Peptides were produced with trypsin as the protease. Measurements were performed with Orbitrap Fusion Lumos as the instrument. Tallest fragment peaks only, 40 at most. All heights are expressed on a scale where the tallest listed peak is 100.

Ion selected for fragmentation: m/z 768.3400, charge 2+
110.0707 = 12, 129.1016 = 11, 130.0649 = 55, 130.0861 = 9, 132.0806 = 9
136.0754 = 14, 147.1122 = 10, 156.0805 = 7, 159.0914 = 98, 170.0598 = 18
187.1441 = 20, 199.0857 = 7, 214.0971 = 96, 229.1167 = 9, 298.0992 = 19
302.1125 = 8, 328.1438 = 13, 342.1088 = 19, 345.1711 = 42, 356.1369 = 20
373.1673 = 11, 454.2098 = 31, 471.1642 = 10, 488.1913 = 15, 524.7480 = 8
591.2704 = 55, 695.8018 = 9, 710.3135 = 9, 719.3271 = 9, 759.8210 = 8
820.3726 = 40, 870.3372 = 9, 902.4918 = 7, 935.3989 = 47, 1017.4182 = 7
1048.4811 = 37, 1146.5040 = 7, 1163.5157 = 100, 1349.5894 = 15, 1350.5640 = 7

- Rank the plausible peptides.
  WWDLDTQHC(+57.02)FK
Conf.: near certain, 99%
Not ruled out: none found

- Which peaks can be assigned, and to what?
  110.0707,immonium H
129.1016,y(1)-H2O
130.0861,y(1)-NH3
147.1122,y(1)
159.0914,immonium W
229.1167,internal DL
302.1125,internal WD
345.1711,a(2)
373.1673,b(2)
454.2098,y(3)
488.1913,b(3)
524.7480,y(8)^2
591.2704,y(4)
719.3271,y(5)
759.8210,parent-NH3^2
820.3726,y(6)
935.3989,y(7)
1048.4811,y(8)
1163.5157,y(9)
1349.5894,y(10)

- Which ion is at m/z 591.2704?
  m/z 591.2704 represents y(4), namely the last 4 residues (HCFK), charge 1+.